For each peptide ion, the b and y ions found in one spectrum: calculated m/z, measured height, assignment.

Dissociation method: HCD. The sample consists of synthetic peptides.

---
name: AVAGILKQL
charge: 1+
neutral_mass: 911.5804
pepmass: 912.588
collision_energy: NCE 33
mzs: [171.113, 242.150, 260.160, 299.171, 388.255, 412.255, 501.340, 525.340, 614.424, 653.434, 671.445, 742.482, 781.493]
intensities: [19, 70, 23, 100, 51, 71, 19, 19, 1, 6, 5, 7, 36]
label: ["b2", "b3", "y2", "b4", "y3", "b5", "y4", "b6", "y5", "b7", "y6", "y7", "b8"]

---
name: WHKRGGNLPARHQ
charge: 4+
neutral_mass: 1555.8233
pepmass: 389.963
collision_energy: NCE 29
mzs: [147.076, 284.135, 304.667, 317.170, 324.146, 411.902, 418.717, 425.239, 440.236, 452.240, 457.589, 470.925, 475.259, 511.274, 608.326, 617.350, 637.355]
intensities: [35, 9, 45, 4, 24, 20, 36, 14, 14, 24, 99, 19, 15, 36, 100, 15, 16]
label: ["y1", "y2", "y5++", "y9+++", "b2", "y11+++", "b7++", "b11+++", "y3", "b3", "y12+++", "b12+++", "b8++", "y4", "y5", "y11++", "b11++"]

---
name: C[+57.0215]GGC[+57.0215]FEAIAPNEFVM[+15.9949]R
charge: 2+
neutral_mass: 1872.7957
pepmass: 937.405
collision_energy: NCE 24
mzs: [175.119, 218.059, 275.081, 322.154, 421.223, 435.112, 568.291, 582.180, 697.334, 711.223, 782.260, 811.377, 895.344, 908.429, 966.381, 979.467, 1092.551, 1163.588, 1292.630, 1439.699]
intensities: [3, 1, 4, 3, 1, 10, 4, 7, 1, 15, 26, 2, 37, 82, 34, 100, 24, 23, 9, 5]
label: ["y1", "b2", "b3", "y2", "y3", "b4", "y4", "b5", "y5", "b6", "b7", "y6", "b8", "y7", "b9", "y8", "y9", "y10", "y11", "y12"]

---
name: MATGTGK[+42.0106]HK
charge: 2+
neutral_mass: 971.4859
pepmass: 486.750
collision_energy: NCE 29
mzs: [147.113, 203.085, 284.172, 304.133, 335.188, 385.711, 421.230, 511.299, 612.346, 669.368, 770.416, 841.453]
intensities: [24, 66, 8, 7, 8, 59, 41, 13, 12, 35, 100, 46]
label: ["y1", "b2", "y2", "b3", "y6++", "y7++", "y8++", "y4", "y5", "y6", "y7", "y8"]

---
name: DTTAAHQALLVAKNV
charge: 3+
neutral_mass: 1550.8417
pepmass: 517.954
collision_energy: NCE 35
mzs: [118.086, 217.082, 232.129, 265.668, 360.224, 398.683, 431.261, 530.330, 546.830, 597.263, 617.867, 643.414, 668.391, 725.321, 796.358, 827.535, 909.442, 1022.527]
intensities: [36, 68, 39, 9, 66, 11, 100, 64, 14, 15, 6, 48, 14, 26, 73, 8, 65, 19]
label: ["y1", "b2", "y2", "y5++", "y3", "b8++", "y4", "y5", "y10++", "b6", "y12++", "y6", "y13++", "b7", "b8", "y8", "b9", "b10"]

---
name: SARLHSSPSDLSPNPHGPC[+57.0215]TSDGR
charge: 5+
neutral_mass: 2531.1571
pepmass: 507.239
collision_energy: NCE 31
mzs: [159.076, 175.119, 232.140, 283.164, 315.178, 326.680, 347.167, 370.196, 413.542, 425.180, 432.191, 434.199, 462.238, 493.709, 519.752, 535.247, 542.235, 565.320, 576.294, 599.257, 619.810, 647.783, 652.353, 691.299, 695.278, 739.385, 792.331, 849.352, 986.411, 1038.496, 1083.464]
intensities: [2, 2, 20, 2, 2, 2, 4, 5, 5, 1, 16, 7, 4, 19, 100, 7, 30, 6, 21, 3, 7, 32, 4, 4, 2, 13, 7, 19, 3, 6, 5]
label: ["b2", "y1", "y2", "b5++", "b3", "b6++", "y3", "b7++", "b12+++", "y8++", "y12+++", "y4", "b9++", "y9++", "b10++", "y5", "y10++", "b5", "b11++", "y11++", "b12++", "y12++", "b6", "y13++", "y6", "b7", "y7", "y8", "y9", "b10", "y10"]

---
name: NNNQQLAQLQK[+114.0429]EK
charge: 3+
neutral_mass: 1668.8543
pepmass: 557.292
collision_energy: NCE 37
mzs: [147.113, 229.093, 276.155, 343.136, 471.195, 518.293, 599.253, 646.352, 712.337, 759.436, 783.374, 887.495, 958.532, 1071.616]
intensities: [22, 44, 17, 15, 47, 100, 82, 64, 21, 90, 6, 33, 41, 16]
label: ["y1", "b2", "y2", "b3", "b4", "y3", "b5", "y4", "b6", "y5", "b7", "y6", "y7", "y8"]

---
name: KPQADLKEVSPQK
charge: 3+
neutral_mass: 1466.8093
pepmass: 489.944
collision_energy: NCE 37
mzs: [147.113, 226.155, 275.171, 354.214, 372.224, 408.235, 425.251, 455.753, 459.256, 464.777, 505.287, 540.278, 548.803, 558.325, 597.330, 621.838, 653.362, 661.359, 670.364, 687.367, 781.457, 815.462, 910.499, 928.546, 1009.568, 1043.573, 1096.600, 1114.610, 1242.669]
intensities: [36, 16, 12, 14, 100, 20, 4, 10, 58, 12, 4, 62, 8, 32, 4, 4, 50, 2, 34, 66, 6, 14, 2, 4, 4, 4, 4, 12, 2]
label: ["y1", "b2", "y2", "b3", "y3", "y7++", "b4", "b8++", "y4", "y8++", "b9++", "b5", "b10++", "y5", "b11++", "y11++", "b6", "b12++", "y12++", "y6", "b7", "y7", "b8", "y8", "b9", "y9", "b10", "y10", "y11"]

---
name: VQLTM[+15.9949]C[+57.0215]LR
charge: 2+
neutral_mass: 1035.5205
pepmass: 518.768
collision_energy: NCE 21
mzs: [175.119, 228.134, 288.203, 341.218, 348.662, 405.204, 442.266, 448.234, 469.233, 595.269, 696.317, 809.401, 937.459]
intensities: [4, 64, 1, 11, 1, 8, 2, 4, 19, 7, 35, 100, 3]
label: ["y1", "b2", "y2", "b3", "y5++", "y6++", "b4", "y3", "y7++", "y4", "y5", "y6", "y7"]

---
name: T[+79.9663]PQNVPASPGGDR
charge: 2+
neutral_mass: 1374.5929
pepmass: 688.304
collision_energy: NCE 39
mzs: [175.119, 378.685, 501.242, 588.274, 659.311, 756.363, 855.432, 969.475, 1097.533, 1194.586]
intensities: [26, 4, 15, 6, 4, 100, 12, 47, 5, 5]
label: ["y1", "y8++", "y5", "y6", "y7", "y8", "y9", "y10", "y11", "y12"]

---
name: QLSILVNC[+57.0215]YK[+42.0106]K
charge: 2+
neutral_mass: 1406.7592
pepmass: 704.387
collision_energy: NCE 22
mzs: [147.113, 242.150, 317.218, 329.182, 442.266, 480.282, 483.758, 540.299, 555.350, 583.816, 640.312, 654.419, 754.355, 853.424, 966.508, 1079.592, 1166.624, 1261.661]
intensities: [25, 50, 11, 10, 14, 4, 5, 5, 19, 9, 19, 6, 100, 97, 94, 21, 80, 11]
label: ["y1", "b2", "y2", "b3", "b4", "y3", "y7++", "y8++", "b5", "y9++", "y4", "b6", "y5", "y6", "y7", "y8", "y9", "b10"]

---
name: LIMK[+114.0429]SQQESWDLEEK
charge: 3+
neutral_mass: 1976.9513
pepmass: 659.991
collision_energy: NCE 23
mzs: [147.113, 227.175, 276.155, 358.216, 405.198, 453.714, 472.255, 518.282, 536.776, 580.292, 582.264, 600.354, 633.309, 689.810, 810.879, 815.444, 819.388, 876.399, 906.420, 932.941, 943.503, 1035.463, 1163.521, 1378.612]
intensities: [1, 20, 2, 1, 2, 1, 2, 3, 3, 2, 2, 3, 6, 3, 15, 2, 10, 100, 15, 9, 1, 8, 3, 3]
label: ["y1", "b2", "y2", "b3", "y3", "y7++", "b7++", "y4", "b8++", "b9++", "y9++", "b4", "y5", "y11++", "y12++", "b6", "y6", "y13++", "y7", "y14++", "b7", "y8", "y9", "y11"]

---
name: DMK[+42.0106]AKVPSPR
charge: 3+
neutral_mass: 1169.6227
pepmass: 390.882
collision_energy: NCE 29
mzs: [175.119, 228.632, 247.075, 272.172, 308.660, 359.204, 417.180, 456.257, 462.785, 488.217, 528.305, 555.325, 683.420, 715.381, 754.457]
intensities: [11, 21, 4, 12, 2, 14, 25, 100, 30, 9, 3, 13, 10, 5, 6]
label: ["y1", "y4++", "b2", "y2", "b5++", "y3", "b3", "y4", "y8++", "b4", "y9++", "y5", "y6", "b6", "y7"]

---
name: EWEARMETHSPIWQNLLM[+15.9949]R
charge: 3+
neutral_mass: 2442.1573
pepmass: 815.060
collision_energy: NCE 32
mzs: [175.119, 548.323, 585.753, 593.824, 629.269, 662.365, 677.796, 790.424, 932.393, 976.503, 1033.441, 1089.587, 1170.500, 1186.640, 1257.532]
intensities: [58, 16, 56, 25, 89, 34, 47, 38, 50, 91, 100, 28, 38, 59, 48]
label: ["y1", "y4", "b9++", "y9++", "b10++", "y5", "b11++", "y6", "b7", "y7", "b8", "y8", "b9", "y9", "b10"]